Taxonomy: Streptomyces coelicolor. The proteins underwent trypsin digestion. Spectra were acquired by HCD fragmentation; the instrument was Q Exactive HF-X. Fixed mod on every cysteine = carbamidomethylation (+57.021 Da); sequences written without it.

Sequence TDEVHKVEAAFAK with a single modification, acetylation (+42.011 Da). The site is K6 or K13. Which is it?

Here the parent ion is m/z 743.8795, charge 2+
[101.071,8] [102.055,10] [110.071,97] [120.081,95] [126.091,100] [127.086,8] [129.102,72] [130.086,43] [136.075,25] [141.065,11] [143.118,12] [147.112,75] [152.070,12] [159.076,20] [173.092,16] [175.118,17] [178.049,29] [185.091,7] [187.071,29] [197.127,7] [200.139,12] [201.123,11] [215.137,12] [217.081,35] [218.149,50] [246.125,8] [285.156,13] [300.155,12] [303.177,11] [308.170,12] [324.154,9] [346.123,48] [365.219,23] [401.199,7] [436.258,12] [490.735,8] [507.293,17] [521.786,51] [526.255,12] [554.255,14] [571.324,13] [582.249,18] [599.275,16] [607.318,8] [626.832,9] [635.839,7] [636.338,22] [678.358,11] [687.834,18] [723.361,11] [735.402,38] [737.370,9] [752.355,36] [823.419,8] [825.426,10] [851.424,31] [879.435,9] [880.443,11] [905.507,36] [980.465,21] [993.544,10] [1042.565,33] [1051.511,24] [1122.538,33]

The signal assigned to y1+ at 147.112, y2+ at 218.149 and y7+ at 735.402 is compatible with K6 and not with K13. K6 carries the modification: TDEVHK[+42.0106]VEAAFAK.

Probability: 99%
Annotation:
102.055	imm. E
110.071	imm. H
120.081	imm. F
126.091	imm. K(ac)-NH3
129.102	y1-H2O+
130.086	y1-NH3+
143.118	imm. K(ac)
147.112	y1+
200.139	y2-H2O+
201.123	y2-NH3+
217.081	b2+
218.149	y2+
300.155	internal VEA
308.170	internal HK[+42.0106]
346.123	b3+
365.219	y3+
436.258	y4+
490.735	b8++
507.293	y5+
521.786	y9++
526.255	b9++
554.255	a5+
571.324	y10++
582.249	b5+
626.832	y11-H2O++
635.839	y11++
636.338	y6+
735.402	y7+
752.355	b6+
851.424	b7+
905.507	y8+
980.465	b8+
1042.565	y9+
1051.511	b9+
1122.538	b10+